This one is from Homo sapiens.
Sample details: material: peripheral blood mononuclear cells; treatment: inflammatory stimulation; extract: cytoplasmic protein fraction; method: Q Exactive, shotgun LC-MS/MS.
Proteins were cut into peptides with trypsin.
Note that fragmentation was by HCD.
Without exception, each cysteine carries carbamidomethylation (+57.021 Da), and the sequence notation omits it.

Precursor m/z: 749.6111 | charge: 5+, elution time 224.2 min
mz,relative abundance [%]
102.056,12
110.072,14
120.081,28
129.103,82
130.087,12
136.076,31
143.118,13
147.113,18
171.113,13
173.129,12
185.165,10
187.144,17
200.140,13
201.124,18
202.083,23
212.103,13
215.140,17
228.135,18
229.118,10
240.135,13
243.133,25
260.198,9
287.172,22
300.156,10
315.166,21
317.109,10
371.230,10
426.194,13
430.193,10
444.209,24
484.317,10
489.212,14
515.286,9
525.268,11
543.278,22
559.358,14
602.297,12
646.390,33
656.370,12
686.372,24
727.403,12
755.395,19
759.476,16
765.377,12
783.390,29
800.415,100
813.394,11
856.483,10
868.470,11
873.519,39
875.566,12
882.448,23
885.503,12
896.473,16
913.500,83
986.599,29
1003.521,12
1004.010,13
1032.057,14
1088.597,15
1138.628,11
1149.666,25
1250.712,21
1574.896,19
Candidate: KLELSDNIISGGLEVLAEKCPNLTYLNLSGNKIK
Reliability: 99%
Competing matches: none in contention
Modified residues: only the fixed ones | Mass error: +0.3 ppm | Share of listed intensity explained: 75% | Bonds covered: 17 of 33 | Protein match: Acidic leucine-rich nuclear phosphoprotein 32 family member E (ANP32E, Q9BTT0) | Residues whose order the peaks leave open: K1-E3, S5-D6, I9-V15, A17-C20, P21-L23, G30-K32
Labelled peaks: y1 at 147.11; y2 at 260.20; y5 at 559.36; y6 at 646.39; y7 at 759.48; y8 at 873.52; y9 at 986.60; y10 at 1149.67; y11 at 1250.71; y14 at 1574.90; y18^2 at 1032.06; y19^2 at 1088.60; b3 at 371.23; b4 at 484.32; b6 at 686.37; b7 at 800.42; b8 at 913.50; y1-18 at 129.10; y1-17 at 130.09; y8-17 at 856.48; b7-17 at 783.39; b8-17 at 896.47; b17-17^2 at 868.47; a8 at 885.50; internal-GL-28 at 143.12; internal-GL at 171.11; internal-LS-28 at 173.13; internal-LT-28 at 187.14; internal-NI-28 at 200.14; internal-LS at 201.12; internal-SGG at 202.08; internal-PN at 212.10; internal-LT at 215.14; internal-NI at 228.14; internal-EV at 229.12; internal-LE at 243.13; internal-GLE at 300.16; internal-NLS at 315.17; internal-SDN at 317.11; internal-LSDN at 430.19; internal-AEKC at 489.21; immonium E at 102.06; immonium Y at 136.08